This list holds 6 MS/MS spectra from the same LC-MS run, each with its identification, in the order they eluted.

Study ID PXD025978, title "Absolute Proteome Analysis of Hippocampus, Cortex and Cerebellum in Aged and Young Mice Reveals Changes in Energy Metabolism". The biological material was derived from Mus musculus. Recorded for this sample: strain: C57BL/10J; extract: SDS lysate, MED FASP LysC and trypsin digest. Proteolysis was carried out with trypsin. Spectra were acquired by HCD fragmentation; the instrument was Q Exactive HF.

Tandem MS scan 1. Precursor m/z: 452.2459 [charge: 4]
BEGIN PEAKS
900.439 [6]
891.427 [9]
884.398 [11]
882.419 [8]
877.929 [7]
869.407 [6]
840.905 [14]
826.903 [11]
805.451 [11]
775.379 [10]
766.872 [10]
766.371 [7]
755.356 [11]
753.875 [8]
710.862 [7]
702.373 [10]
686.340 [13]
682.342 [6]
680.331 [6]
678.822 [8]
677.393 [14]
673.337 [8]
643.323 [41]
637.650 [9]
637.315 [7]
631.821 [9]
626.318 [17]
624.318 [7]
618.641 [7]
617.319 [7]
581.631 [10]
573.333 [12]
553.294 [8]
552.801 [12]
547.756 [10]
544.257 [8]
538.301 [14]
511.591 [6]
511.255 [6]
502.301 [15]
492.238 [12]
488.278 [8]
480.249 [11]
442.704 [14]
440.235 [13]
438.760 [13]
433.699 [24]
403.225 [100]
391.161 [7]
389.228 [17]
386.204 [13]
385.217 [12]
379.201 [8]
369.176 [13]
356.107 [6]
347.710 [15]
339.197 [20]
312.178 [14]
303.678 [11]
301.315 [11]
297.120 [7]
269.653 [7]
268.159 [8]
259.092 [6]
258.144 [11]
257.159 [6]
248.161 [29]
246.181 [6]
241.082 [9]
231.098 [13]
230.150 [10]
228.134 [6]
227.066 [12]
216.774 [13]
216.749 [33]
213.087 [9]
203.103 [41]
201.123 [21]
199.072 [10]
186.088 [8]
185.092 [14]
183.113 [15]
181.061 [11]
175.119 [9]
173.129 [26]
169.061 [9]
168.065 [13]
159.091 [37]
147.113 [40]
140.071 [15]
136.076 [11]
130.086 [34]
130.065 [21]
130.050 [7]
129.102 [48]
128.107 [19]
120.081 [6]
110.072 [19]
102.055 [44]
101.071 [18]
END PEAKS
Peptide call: RLQHAAQVAEEAVQQK
Chance of being right: 0.99
Other possibilities: n/a
Cleavages seen: 10 of 15 | Protein: Coiled-coil domain-containing protein 177 (Ccdc177, Q3UHB8)
Explained peaks: 101.07 -> imm(Q), 102.06 -> imm(E), 110.07 -> imm(H), 129.10 -> y1-H2O, 130.09 -> y1-NH3, 147.11 -> y1, 258.14 -> y2-NH3, 268.16 -> b4^2, 303.68 -> b5^2, 339.20 -> b6^2, 385.22 -> y3-H2O, 386.20 -> y3-NH3, 403.23 -> y3, 488.28 -> b9^2, 502.30 -> y4, 552.80 -> b10^2, 573.33 -> y5, 617.32 -> b11^2, 677.39 -> b6, 702.37 -> y6, 805.45 -> b7
Likely also present: EDEVEEWQHR, 3+, precursor 452.87. Ions: 175.12 -> y1, 312.18 -> y2, 440.24 -> y3, 626.32 -> y4, 755.36 -> y5, 884.40 -> y6

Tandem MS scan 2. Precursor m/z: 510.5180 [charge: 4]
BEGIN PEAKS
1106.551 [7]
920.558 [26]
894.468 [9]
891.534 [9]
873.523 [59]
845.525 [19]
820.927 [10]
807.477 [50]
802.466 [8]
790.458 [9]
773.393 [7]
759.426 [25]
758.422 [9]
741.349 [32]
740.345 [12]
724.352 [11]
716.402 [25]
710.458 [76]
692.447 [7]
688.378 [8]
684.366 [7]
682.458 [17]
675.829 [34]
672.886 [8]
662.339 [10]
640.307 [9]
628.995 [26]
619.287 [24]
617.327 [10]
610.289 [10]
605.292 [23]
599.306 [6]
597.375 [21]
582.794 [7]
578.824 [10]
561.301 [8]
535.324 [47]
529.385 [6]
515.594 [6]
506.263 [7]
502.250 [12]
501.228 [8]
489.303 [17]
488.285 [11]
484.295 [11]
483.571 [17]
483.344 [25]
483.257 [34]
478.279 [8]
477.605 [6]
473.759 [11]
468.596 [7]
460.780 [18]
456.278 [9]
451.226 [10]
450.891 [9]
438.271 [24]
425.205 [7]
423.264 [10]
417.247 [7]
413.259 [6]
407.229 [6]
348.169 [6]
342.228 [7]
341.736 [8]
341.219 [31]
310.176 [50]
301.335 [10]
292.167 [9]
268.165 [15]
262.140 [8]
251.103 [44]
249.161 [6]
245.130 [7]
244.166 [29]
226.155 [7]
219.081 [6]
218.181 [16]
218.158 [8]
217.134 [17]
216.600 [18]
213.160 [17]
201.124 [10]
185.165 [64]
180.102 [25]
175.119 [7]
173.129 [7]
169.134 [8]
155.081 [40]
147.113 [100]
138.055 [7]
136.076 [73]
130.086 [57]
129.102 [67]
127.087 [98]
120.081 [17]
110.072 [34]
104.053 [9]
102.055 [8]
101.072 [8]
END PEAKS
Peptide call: GPPFNQERGPSSHLPPPPK
Chance of being right: 0.90
Other possibilities: n/a
Cleavages seen: 8 of 18 | Protein: Protein PRRC2C (Prrc2c, Q3TLH4)
Explained peaks: 101.07 -> imm(Q), 102.06 -> imm(E), 110.07 -> imm(H), 120.08 -> imm(F), 127.09 -> a2, 129.10 -> y1-H2O, 130.09 -> y1-NH3, 147.11 -> y1, 155.08 -> b2, 226.16 -> y2-H2O, 244.17 -> y2, 268.17 -> y5^2, 292.17 -> internal PPP, 341.22 -> y3, 438.27 -> y4, 502.25 -> b14^3, 506.26 -> parent-NH3^4, 535.32 -> y5, 599.31 -> b17^3, 619.29 -> b12-NH3^2, 629.00 -> y17^3, 820.93 -> y15^2, 894.47 -> y16^2
Likely also present: VIDRILYK, 2+, precursor 510.32. Ions: 213.16 -> b2, 310.18 -> y2, 597.38 -> b5, 692.45 -> y5, 710.46 -> b6, 807.48 -> y6, 873.52 -> b7, 920.56 -> y7

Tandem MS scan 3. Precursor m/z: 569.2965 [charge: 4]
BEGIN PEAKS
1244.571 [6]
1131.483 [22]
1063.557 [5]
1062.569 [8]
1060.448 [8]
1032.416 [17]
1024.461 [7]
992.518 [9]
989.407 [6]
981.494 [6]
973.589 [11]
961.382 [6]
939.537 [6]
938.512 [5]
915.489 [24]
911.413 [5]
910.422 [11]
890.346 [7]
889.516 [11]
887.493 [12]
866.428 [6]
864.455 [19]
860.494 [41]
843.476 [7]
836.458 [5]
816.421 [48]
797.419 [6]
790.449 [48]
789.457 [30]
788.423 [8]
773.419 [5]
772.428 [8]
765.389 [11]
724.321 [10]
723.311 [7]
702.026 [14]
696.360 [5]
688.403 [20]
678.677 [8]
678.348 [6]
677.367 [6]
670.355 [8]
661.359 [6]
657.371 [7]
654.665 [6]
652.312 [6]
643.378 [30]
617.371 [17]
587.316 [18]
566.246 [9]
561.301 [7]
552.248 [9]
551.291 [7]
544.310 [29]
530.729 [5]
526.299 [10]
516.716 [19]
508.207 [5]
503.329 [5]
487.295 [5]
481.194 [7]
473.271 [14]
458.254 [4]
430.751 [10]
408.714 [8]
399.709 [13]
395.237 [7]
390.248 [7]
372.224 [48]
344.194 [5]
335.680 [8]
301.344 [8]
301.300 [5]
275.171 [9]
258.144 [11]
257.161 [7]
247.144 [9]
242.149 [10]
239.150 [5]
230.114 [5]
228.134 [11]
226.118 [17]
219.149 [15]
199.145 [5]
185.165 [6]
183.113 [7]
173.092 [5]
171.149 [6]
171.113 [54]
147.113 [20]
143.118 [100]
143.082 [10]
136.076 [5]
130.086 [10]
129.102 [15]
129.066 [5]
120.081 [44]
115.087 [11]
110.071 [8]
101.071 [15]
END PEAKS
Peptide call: AVAAGNSCRQEDVIATANLSRK
Chance of being right: 0.99
Other possibilities: n/a
Cleavages seen: 11 of 21 | Protein: Talin-2 (Tln2, Q71LX4)
Explained peaks: 101.07 -> imm(Q), 129.10 -> y1-H2O, 130.09 -> y1-NH3, 143.12 -> a2, 147.11 -> y1, 171.11 -> b2, 242.15 -> b3, 390.25 -> y3, 395.24 -> y7^2, 430.75 -> y8^2, 487.30 -> y9^2, 503.33 -> y4, 617.37 -> y5, 654.67 -> y18^3, 678.35 -> y19^3, 678.68 -> y19^3 M+1, 688.40 -> y6, 702.03 -> y20^3, 772.43 -> y7-NH3, 789.46 -> y7, 843.48 -> y8-NH3, 860.49 -> y8, 973.59 -> y9, 981.49 -> y18^2

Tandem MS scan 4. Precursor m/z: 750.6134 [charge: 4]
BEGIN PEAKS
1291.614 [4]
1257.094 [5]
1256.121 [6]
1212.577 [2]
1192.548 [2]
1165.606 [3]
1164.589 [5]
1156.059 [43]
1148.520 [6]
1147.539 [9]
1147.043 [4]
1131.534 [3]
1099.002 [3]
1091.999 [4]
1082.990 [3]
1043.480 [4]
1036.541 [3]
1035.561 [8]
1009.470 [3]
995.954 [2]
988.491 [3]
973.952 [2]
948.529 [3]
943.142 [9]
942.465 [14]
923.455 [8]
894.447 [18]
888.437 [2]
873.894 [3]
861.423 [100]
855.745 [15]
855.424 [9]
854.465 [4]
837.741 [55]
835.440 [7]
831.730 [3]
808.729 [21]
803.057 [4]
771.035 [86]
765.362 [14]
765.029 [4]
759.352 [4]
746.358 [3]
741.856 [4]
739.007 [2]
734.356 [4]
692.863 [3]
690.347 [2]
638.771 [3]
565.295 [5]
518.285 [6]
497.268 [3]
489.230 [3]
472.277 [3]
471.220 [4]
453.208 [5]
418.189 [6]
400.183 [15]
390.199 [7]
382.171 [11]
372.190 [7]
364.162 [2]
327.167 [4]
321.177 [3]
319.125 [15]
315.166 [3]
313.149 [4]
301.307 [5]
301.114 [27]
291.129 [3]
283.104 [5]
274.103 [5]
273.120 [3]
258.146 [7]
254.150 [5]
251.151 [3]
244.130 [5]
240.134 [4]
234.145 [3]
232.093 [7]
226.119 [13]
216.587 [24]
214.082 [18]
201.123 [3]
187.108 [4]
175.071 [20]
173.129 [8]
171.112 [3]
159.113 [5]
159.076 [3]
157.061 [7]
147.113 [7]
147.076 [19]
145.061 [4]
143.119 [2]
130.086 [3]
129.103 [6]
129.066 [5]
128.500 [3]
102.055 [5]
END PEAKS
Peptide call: SSGSVASLPQSDRSSSSSQESLNRPFSSK
Chance of being right: 0.99
Other possibilities: n/a
Cleavages seen: 18 of 28 | Protein: CLIP-associating protein 2 (Clasp2, Q8BRT1)
Explained peaks: 102.06 -> imm(E), 129.10 -> y1-H2O, 130.09 -> y1-NH3, 143.12 -> internal VA-CO, 145.06 -> internal SG, 147.08 -> a2, 147.11 -> y1, 157.06 -> b2-H2O, 159.08 -> internal AS, 159.11 -> internal SV-CO, 171.11 -> internal VA, 173.13 -> internal SL-CO, 175.07 -> b2, 187.11 -> internal SV, 201.12 -> internal SL, 214.08 -> b3-H2O, 226.12 -> internal PQ, 232.09 -> b3, 234.15 -> y2, 240.13 -> internal SVA-H2O, 244.13 -> internal GSV, 258.15 -> internal SVA, 291.13 -> a4, 301.11 -> b4-H2O, 313.15 -> internal PQS, 315.17 -> internal SLN, 319.13 -> b4, 321.18 -> y3, 390.20 -> a5, 400.18 -> b5-H2O, 418.19 -> b5, 471.22 -> b6-H2O, 489.23 -> b6, 518.29 -> y9^2, 565.30 -> y5, 690.35 -> y12^2, 746.36 -> parent-NH3^4, 771.04 -> y21^3, 808.73 -> y22^3, 835.44 -> y7, 837.74 -> y23^3, 855.42 -> y16-H2O^2, 861.42 -> y24^3, 894.45 -> y25^3, 923.46 -> y26^3, 942.47 -> y17^2, 948.53 -> y8, 973.95 -> b20-H2O^2, 1035.56 -> y9, 1043.48 -> y19^2, 1082.99 -> b22^2, 1099.00 -> y20-NH3^2, 1147.04 -> y21-H2O^2, 1147.54 -> y21-NH3^2, 1156.06 -> y21^2, 1164.59 -> y10, 1212.58 -> y22^2, 1256.12 -> y23^2, 1291.61 -> y24^2

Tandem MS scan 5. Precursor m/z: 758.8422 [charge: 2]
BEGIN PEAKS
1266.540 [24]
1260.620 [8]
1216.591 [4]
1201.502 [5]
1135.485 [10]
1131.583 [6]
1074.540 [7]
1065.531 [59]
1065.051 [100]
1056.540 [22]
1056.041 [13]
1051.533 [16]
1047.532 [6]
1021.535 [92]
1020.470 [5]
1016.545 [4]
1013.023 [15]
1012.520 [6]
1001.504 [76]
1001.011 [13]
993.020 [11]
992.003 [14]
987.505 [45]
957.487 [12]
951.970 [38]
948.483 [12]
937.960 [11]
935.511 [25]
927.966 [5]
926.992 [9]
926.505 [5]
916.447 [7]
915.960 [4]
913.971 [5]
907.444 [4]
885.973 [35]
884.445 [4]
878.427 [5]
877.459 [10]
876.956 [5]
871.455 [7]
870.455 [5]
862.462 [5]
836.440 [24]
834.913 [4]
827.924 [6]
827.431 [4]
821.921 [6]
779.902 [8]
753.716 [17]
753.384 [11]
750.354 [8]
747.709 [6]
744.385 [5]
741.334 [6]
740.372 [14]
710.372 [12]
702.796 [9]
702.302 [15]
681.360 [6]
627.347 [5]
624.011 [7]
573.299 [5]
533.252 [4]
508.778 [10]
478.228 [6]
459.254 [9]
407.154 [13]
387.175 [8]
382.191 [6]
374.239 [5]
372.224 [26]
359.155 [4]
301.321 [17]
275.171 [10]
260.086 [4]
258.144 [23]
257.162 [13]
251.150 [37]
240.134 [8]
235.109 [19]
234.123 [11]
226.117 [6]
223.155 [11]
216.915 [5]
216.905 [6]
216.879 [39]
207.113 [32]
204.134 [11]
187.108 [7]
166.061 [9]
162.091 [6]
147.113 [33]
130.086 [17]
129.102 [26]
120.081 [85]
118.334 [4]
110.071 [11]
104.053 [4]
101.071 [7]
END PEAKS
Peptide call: LHMDMENLQEEK
Chance of being right: 0.90
Other possibilities: n/a
Cleavages seen: 6 of 11 | Protein: Sarcolemmal membrane-associated protein (Slmap, Q3URD3)
Explained peaks: 101.07 -> imm(Q), 104.05 -> imm(M), 110.07 -> imm(H), 129.10 -> y1-H2O, 130.09 -> y1-NH3, 147.11 -> y1, 223.16 -> a2, 251.15 -> b2, 258.14 -> y2-H2O, 382.19 -> b3, 533.25 -> y4, 702.30 -> y11^2, 1020.47 -> y8, 1135.49 -> y9, 1266.54 -> y10
Likely also present: FSGDVVLAARDEERGQTAVQK, 3+, precursor 759.39. Ions: 235.11 -> b2, 275.17 -> y2, 374.24 -> y3, 407.15 -> b4, 1016.55 -> b10, 1131.58 -> b11, 1260.62 -> b12

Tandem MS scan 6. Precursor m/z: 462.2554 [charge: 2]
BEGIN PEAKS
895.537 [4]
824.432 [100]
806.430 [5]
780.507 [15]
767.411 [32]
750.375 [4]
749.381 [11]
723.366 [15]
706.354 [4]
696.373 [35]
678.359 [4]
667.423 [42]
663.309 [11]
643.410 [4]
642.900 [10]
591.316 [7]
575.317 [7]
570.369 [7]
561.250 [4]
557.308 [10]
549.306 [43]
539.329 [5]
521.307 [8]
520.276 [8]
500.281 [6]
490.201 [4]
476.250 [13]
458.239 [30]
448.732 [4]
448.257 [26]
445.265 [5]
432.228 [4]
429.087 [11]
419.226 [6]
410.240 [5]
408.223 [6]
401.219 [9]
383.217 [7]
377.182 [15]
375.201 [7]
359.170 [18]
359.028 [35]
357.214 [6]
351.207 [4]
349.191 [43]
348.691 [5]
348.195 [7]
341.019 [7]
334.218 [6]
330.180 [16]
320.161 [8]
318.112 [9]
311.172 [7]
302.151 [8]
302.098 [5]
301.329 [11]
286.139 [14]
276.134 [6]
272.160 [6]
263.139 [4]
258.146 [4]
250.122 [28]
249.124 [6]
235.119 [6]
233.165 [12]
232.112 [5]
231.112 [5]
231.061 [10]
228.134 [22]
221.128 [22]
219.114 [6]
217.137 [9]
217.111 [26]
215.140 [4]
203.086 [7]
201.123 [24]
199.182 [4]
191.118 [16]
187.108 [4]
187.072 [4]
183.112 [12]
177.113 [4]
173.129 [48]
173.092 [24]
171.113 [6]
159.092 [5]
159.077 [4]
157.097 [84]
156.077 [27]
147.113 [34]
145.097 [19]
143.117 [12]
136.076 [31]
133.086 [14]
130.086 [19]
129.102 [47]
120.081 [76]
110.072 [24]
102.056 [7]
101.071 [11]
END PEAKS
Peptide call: VGAFTVVCK
Chance of being right: 0.99
Other possibilities: n/a
Cleavages seen: 8 of 8 | Protein: Aspartate aminotransferase, mitochondrial (Got2, P05202)
Explained peaks: 120.08 -> imm(F), 129.10 -> a2, 130.09 -> y1-NH3, 147.11 -> y1, 157.10 -> b2, 173.13 -> internal TV-CO, 183.11 -> internal TV-H2O, 191.12 -> internal AF-CO, 201.12 -> internal TV, 203.09 -> internal VC, 219.11 -> internal AF, 221.13 -> internal FT-CO, 228.13 -> b3, 231.11 -> internal FT-H2O, 232.11 -> y2-H2O, 249.12 -> internal FT, 250.12 -> y2, 276.13 -> internal GAF, 302.15 -> internal VVC, 320.16 -> internal AFT, 348.69 -> y6^2, 349.19 -> y3, 375.20 -> b4, 377.18 -> internal GAFT, 419.23 -> internal AFTV, 448.26 -> y4, 458.24 -> b5-H2O, 476.25 -> b5, 549.31 -> y5, 557.31 -> b6-H2O, 575.32 -> b6, 678.36 -> y6-H2O, 696.37 -> y6, 767.41 -> y7, 824.43 -> y8